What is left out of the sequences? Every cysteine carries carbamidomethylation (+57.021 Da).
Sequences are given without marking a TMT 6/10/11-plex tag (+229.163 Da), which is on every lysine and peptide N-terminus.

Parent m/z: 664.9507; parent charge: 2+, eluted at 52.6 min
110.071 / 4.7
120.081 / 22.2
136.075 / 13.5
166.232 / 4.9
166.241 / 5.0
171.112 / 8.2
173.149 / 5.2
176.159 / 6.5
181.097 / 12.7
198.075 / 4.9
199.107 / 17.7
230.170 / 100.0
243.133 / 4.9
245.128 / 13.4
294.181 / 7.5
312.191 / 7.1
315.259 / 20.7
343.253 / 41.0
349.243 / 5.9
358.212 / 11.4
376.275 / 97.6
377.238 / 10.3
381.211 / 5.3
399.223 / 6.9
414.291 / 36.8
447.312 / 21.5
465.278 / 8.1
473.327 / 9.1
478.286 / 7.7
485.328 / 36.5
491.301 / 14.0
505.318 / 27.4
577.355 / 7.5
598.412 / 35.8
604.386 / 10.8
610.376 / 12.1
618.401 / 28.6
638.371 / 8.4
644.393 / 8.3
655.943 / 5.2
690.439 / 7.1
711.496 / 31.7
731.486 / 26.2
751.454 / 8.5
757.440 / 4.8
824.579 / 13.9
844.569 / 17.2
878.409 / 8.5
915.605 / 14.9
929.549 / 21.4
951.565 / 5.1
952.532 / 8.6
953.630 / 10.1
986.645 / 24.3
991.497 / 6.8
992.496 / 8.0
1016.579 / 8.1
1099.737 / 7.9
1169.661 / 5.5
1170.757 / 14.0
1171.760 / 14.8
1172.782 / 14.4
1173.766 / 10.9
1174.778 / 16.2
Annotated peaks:
m/z 230.17: intact tag
m/z 376.28: y1
m/z 343.25: b1
m/z 414.29: b2
m/z 485.33: b3
m/z 598.41: b4
m/z 711.50: b5
m/z 618.40: y3
m/z 505.32: y2
m/z 731.49: y4
m/z 986.65: y7
m/z 315.26: a1
m/z 844.57: y5
m/z 915.61: y6
m/z 824.58: b6
m/z 953.63: b7
m/z 655.94: p-H2O^2
m/z 243.13: int. IE
Leading candidate: LAALLIEK (prob. 99%)
Mods: only the fixed ones
Monoisotopic mass: 1327.8845 Da
Backbone bonds with an ion: 7 of 7
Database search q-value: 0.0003
Precursor neutral mass: 1327.887 Da
Order not fixed by the main ion series: none
Likely interfering peptide: FTVLFDK [z=2] - b2 478.29, y2 491.30, b3 577.36, y3 638.37, b4 690.44, y4 751.45, y6 951.57, b6 952.53

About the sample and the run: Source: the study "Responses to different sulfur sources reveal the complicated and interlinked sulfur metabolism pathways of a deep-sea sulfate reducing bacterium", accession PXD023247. The material is from Oceanidesulfovibrio marinus. Experimental condition: run type: fraction series; strain: CS1; material: cells. The protease here was trypsin. Tandem mass spectra were obtained on Q Exactive Plus by means of HCD fragmentation.